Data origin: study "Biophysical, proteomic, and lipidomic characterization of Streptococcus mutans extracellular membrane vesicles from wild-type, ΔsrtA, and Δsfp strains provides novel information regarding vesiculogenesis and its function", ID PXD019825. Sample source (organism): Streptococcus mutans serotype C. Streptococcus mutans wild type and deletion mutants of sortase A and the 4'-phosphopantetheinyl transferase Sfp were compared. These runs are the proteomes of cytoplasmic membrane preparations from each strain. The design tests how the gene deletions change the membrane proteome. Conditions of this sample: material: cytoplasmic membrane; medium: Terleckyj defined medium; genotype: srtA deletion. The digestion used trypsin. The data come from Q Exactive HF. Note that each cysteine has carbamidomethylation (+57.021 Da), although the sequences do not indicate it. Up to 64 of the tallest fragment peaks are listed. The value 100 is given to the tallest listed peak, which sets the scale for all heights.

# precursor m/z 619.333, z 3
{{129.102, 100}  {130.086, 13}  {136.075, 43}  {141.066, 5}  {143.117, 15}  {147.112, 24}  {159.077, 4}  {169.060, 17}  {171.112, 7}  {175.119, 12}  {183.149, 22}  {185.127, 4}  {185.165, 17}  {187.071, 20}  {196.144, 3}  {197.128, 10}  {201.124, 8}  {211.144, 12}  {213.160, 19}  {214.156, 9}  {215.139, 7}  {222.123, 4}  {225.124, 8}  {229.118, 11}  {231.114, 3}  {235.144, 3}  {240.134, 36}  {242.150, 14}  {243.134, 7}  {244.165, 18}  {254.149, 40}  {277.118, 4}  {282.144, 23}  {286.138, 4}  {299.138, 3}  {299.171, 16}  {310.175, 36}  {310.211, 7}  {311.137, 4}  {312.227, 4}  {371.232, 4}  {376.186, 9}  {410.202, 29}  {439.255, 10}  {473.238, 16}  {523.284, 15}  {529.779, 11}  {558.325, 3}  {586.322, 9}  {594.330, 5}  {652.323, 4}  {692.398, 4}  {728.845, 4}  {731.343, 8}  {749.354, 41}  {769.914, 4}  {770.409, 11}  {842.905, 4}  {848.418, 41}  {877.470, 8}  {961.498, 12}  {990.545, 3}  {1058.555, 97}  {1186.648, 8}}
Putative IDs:
#1 EGIQLEKPIVEFYYK: near certain, 99%
PTMs: none
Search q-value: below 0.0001
Protein: Phosphoribosylaminoimidazole-succinocarboxamide synthase (purC, Q8DWL6)
Residues the ladder does not order: E1-G2, I3-E6, E11-F12
Fragment assignments: 129.102 = y1-H2O, 1058.555 = y8, 136.075 = imm Y, 848.418 = y6, 749.354 = y5, 310.175 = y2, 410.202 = b4-H2O, 147.112 = y1, 282.144 = b3-H2O, 183.149 = internal PI-CO, 187.071 = b2, 213.160 = internal IV, 185.165 = internal IV-CO, 169.060 = b2-H2O, 473.238 = y3, 299.171 = internal GIQ, 523.284 = b5-H2O, 143.117 = internal GI-CO, 242.150 = internal IQ, 130.086 = y1-NH3, 961.498 = y7, 211.144 = internal PI, 229.118 = internal VE, 770.409 = y12-NH3^2, 529.779 = y8^2, 439.255 = internal PIVE, 586.322 = internal PIVEF, 214.156 = internal IQ-CO, 376.186 = internal VEF, 731.343 = y5-H2O, 225.124 = internal LE-H2O, 201.124 = internal VE-CO, 877.470 = b8-H2O, 1186.648 = y9, 243.134 = internal LE, 310.211 = internal PIV, 171.112 = internal GI, 215.139 = internal LE-CO, 652.323 = b6-H2O, 769.914 = y12-H2O^2, 277.118 = internal EF, 159.077 = a2, 311.137 = internal FY